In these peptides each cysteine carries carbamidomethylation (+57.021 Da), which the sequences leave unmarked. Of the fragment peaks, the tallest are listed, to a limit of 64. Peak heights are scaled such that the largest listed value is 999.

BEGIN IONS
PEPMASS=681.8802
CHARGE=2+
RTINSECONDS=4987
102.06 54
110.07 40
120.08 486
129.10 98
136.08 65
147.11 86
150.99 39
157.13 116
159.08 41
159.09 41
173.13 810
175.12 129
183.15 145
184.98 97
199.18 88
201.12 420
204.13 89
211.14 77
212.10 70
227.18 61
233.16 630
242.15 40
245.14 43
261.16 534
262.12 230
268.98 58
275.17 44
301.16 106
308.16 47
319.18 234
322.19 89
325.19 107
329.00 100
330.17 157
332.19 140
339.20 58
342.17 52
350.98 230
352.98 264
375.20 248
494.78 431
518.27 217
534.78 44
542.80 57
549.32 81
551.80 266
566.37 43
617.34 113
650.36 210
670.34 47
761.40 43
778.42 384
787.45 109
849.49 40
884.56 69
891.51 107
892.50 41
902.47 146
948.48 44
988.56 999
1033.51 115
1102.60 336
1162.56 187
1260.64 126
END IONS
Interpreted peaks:
- y1, 175.12
- y2, 322.19
- y4, 549.32
- y5, 650.36
- y6, 778.42
- y7, 891.51
- y8, 988.56
- y8²⁺, 494.78
- y9, 1102.60
- y9²⁺, 551.80
- b2, 261.16
- b3, 375.20
- y6-NH3, 761.40
- y9-H2O²⁺, 542.80
- a2, 233.16
- internal PI-CO, 183.15
- internal PI, 211.14
- internal NP, 212.10
- internal IQ, 242.15
- internal FN, 262.12
- internal NPI, 325.19
- internal PIQ, 339.20
- imm. F, 120.08
ID: LFNPIQTQVFR - 99%
PTMs: none
Calculated monoisotopic mass: 1361.7456 Da
Intensity explained: 54%
Bond coverage: 8 of 10
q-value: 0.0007
Taxon: Pristionchus pacificus
Precursor neutral mass: 1361.746 Da
Stretches of unproven order: L1-F2, Q8-V9

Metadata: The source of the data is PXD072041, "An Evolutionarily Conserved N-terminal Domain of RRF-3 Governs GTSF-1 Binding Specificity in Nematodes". The study covers Caenorhabditis briggsae and Pristionchus pacificus. Recorded for this sample: material: whole animals (gravid adults); genotype: wild type; treatment: IgG control (rabbit IgG); time: adult; extract: immunoprecipitation. Protease: trypsin. Fragmentation: HCD; instrument: Q Exactive Plus.